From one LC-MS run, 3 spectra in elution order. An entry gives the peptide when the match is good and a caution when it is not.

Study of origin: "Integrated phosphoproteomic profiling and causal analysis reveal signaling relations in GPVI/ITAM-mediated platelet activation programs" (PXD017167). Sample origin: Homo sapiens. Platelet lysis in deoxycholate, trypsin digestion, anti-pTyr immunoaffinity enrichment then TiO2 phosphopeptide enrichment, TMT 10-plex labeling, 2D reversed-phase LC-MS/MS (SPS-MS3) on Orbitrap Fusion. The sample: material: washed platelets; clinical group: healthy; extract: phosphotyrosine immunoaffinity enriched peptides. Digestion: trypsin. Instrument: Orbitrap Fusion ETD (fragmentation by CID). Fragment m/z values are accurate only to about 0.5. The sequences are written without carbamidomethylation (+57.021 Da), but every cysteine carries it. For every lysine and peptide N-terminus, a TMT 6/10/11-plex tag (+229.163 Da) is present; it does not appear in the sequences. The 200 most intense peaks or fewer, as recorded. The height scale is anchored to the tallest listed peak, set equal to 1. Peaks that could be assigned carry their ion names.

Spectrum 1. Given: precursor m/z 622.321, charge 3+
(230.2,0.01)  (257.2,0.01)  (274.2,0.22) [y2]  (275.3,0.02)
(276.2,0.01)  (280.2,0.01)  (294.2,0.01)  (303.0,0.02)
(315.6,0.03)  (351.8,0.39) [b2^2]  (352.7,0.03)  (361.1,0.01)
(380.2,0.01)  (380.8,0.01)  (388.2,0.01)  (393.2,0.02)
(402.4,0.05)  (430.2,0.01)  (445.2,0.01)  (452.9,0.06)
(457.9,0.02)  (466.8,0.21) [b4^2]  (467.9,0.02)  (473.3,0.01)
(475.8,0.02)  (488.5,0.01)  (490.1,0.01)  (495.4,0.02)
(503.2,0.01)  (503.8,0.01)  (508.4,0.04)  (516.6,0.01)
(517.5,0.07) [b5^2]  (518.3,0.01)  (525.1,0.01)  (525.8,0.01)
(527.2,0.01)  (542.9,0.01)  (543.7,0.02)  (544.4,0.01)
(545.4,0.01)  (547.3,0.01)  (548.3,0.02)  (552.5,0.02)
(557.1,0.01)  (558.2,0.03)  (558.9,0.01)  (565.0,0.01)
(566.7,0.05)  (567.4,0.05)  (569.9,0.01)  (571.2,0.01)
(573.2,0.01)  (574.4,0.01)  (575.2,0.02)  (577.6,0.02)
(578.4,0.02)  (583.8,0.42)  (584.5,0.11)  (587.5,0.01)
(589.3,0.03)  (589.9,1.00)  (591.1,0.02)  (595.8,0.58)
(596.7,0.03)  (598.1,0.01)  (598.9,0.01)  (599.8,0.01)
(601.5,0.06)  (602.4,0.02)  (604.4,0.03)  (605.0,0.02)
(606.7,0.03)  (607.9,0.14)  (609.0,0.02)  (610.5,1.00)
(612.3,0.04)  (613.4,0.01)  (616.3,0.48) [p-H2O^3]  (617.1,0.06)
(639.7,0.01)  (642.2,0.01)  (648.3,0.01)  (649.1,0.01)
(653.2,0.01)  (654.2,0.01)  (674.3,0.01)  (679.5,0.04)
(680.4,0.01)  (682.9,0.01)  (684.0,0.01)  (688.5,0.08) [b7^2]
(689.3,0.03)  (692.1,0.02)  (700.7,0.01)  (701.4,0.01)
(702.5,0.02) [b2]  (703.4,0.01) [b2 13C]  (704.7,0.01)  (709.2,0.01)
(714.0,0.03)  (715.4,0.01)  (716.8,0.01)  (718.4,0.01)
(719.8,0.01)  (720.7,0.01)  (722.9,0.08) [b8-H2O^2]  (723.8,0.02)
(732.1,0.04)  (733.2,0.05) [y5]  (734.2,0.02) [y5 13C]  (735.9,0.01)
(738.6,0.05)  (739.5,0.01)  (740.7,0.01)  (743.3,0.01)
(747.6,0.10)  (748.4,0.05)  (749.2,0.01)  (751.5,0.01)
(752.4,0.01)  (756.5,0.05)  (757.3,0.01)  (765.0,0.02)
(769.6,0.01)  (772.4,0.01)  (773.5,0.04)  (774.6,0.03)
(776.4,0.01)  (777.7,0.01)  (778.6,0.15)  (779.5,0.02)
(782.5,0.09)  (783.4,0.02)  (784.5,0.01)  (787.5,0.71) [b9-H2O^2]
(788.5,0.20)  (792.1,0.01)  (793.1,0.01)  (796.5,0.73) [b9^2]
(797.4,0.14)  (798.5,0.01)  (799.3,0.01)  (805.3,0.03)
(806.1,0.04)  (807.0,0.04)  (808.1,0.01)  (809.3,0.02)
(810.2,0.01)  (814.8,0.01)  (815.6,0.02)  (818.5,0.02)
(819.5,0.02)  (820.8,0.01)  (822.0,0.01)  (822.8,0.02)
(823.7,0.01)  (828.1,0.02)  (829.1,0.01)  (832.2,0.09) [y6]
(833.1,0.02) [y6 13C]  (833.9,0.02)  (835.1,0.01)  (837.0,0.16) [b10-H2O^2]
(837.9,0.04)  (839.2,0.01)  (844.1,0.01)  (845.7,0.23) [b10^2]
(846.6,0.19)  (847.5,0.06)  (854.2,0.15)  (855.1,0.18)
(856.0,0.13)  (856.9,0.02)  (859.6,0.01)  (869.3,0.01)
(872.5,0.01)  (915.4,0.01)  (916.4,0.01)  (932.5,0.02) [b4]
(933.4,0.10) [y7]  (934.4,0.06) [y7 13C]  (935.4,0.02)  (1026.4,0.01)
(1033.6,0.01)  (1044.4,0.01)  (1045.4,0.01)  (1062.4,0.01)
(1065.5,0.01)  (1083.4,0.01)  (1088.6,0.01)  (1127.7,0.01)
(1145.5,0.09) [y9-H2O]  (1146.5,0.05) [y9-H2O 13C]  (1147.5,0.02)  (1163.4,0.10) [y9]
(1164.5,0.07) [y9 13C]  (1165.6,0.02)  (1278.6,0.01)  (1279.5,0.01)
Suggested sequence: KDTETVY[Phospho]SEVR (98%)

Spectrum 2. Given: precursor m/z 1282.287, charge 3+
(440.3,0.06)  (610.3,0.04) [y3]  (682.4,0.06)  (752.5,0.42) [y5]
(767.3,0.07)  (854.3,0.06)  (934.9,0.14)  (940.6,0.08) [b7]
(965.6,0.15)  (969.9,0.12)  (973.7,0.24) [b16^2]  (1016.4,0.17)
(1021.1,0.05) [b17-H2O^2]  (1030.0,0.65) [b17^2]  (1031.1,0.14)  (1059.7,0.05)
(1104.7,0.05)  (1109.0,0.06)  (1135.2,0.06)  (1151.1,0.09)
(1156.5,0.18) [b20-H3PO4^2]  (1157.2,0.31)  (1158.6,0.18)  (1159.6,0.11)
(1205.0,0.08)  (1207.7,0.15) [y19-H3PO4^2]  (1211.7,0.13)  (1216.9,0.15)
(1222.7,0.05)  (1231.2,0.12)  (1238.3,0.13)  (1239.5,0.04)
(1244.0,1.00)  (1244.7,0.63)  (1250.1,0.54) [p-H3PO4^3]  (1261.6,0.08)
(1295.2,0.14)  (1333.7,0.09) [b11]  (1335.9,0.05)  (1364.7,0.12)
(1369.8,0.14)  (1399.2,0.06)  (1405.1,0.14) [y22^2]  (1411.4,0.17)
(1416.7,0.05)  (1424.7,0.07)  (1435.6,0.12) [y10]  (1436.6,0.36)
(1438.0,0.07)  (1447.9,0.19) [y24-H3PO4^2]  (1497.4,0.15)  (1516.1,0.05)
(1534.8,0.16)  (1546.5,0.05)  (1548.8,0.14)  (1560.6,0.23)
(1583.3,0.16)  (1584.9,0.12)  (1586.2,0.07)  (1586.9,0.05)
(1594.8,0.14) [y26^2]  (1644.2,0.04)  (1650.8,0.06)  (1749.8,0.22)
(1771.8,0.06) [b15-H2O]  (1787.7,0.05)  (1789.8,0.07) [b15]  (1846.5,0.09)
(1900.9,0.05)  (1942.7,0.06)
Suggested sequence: TQTPPVSPAPQPTEERLPSS[Phospho]PVY[Phospho]EDAASFK (80%); or TQTPPVSPAPQPTEERLPS[Phospho]SPVY[Phospho]EDAASFK (10%)

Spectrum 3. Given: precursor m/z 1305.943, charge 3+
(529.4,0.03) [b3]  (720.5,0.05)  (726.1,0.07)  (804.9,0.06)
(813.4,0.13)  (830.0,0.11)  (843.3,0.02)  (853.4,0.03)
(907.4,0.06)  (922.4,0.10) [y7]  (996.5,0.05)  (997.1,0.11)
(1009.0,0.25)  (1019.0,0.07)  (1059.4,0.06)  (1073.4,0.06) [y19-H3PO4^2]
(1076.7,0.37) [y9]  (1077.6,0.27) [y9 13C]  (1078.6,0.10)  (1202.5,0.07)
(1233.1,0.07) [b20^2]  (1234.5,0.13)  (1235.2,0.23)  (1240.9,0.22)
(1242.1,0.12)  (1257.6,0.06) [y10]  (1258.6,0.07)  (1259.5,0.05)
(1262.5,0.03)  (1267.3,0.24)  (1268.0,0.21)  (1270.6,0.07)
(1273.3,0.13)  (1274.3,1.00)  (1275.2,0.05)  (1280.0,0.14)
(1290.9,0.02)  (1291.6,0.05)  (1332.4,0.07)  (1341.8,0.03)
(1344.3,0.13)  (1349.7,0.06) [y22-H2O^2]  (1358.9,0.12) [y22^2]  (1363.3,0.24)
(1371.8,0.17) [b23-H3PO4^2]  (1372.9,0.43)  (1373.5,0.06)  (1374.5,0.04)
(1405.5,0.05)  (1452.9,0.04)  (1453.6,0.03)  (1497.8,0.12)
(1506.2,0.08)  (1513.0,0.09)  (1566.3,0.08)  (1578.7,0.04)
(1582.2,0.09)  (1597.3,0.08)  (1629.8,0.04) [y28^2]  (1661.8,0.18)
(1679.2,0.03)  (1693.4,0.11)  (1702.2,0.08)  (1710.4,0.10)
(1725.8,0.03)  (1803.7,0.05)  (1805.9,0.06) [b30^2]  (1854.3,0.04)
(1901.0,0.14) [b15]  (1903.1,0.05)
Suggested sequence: GLEEAPASSEETY[Phospho]QVPTLPRPPT[Phospho]PGPVYEQMR (35%); or GLEEAPASSEETY[Phospho]QVPT[Phospho]LPRPPTPGPVYEQMR (25%); or GLEEAPAS[Phospho]SEETYQVPTLPRPPT[Phospho]PGPVYEQMR (5%)